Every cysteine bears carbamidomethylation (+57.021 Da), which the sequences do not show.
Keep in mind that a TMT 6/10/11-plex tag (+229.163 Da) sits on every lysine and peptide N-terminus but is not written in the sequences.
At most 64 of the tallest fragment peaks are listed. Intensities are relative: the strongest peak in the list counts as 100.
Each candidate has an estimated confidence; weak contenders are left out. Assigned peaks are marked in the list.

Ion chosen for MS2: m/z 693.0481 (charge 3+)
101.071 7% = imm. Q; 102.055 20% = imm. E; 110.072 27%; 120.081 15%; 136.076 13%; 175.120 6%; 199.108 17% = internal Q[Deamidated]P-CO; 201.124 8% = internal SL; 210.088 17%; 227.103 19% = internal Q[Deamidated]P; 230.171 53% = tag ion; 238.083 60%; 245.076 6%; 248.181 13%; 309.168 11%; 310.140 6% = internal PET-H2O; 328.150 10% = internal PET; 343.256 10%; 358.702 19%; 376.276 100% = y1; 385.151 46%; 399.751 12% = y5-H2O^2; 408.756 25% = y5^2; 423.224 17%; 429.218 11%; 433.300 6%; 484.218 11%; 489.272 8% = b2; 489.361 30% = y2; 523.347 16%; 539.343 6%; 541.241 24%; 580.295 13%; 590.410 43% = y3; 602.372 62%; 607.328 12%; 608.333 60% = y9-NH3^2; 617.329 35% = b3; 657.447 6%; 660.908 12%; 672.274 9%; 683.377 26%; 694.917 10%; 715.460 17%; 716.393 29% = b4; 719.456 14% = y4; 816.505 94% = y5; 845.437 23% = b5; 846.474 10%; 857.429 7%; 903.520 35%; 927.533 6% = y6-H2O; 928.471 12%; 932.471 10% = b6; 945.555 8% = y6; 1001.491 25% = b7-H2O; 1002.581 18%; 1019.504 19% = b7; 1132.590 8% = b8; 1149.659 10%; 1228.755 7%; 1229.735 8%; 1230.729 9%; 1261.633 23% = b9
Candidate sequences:
1. MQQVESSLQ[Deamidated]PETLK	99%
Mods: deamidation on Q9
Mass error: +2.2 ppm
Bond coverage: 12 of 13
Precursor neutral mass: 2076.122 Da
Residues whose order the peaks leave open: M1-Q2

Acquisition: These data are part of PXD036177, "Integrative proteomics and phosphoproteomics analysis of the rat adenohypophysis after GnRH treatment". Organism(s): Rattus norvegicus. Enzyme used for proteolysis: trypsin. Fragment spectra were generated by HCD and measured on Q Exactive HF.